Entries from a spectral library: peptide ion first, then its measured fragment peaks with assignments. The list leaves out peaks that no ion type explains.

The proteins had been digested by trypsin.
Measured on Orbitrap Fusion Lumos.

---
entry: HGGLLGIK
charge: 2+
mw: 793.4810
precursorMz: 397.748
msms:
  110.071: 999  # immonium H
  129.102: 360  # y1-18
  130.086: 591  # y1-17
  147.112: 524  # y1
  167.093: 62  # a2
  195.087: 214  # b2
  228.134: 61  # int(GGL)
  252.109: 131  # b3
  260.196: 103  # y2
  317.218: 117  # y3
  341.219: 49  # int(GGLL)
  365.193: 304  # b4
  450.282: 52  # a5
  478.278: 90  # b5
  517.289: 116  # b6-18
  535.297: 646  # b6
  600.404: 50  # y6
  657.428: 305  # y7
How sure: 0.99